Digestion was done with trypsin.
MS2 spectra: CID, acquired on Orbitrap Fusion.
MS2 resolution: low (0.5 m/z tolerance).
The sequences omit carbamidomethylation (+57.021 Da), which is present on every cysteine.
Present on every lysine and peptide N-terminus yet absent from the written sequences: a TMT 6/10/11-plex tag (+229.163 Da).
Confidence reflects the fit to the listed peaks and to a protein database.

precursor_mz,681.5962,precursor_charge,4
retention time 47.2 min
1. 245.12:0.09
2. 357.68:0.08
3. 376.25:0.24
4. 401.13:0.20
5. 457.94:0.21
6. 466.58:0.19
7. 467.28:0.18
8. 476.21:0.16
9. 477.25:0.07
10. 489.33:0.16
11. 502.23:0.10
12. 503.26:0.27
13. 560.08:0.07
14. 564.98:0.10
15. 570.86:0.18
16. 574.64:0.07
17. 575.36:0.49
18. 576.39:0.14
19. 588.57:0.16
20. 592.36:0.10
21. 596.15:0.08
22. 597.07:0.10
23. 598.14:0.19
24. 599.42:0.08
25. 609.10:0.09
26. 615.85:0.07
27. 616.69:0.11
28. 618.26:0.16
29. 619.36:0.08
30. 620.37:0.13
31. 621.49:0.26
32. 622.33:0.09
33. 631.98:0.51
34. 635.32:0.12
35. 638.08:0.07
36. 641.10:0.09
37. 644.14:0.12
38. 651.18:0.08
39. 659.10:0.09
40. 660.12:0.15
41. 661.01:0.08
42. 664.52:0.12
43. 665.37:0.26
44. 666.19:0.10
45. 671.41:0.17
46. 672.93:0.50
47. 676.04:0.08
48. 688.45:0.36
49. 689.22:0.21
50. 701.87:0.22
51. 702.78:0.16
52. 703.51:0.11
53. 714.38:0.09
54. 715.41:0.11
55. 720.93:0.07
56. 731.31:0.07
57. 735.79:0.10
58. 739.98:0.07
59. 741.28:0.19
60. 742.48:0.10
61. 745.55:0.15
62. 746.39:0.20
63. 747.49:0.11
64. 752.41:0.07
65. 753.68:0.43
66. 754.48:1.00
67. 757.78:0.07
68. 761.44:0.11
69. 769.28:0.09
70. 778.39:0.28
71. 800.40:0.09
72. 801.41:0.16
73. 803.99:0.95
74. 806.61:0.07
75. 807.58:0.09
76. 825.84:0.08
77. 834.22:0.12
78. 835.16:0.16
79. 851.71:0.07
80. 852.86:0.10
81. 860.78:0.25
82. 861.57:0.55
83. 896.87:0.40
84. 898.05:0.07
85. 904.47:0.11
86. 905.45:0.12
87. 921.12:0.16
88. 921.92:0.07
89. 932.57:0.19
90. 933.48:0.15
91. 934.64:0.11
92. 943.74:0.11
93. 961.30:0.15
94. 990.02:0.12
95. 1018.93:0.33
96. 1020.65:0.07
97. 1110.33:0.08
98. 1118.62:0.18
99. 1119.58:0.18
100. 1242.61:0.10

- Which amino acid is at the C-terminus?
  Residue: arginine (R).

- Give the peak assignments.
  y6: 714.38
y11++: 631.98
y13++: 753.68
y16++: 896.87
y18++: 1018.93
b3: 575.36
b6: 932.57
b8: 1118.62
b11++: 731.31
b4 or y12++: 688.45
b3 13C: 576.39

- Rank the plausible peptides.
  VFVLDEADVMIDTQGFSDHSIR (confidence 99%)

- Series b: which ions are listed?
  b3, b6, b8 and b11.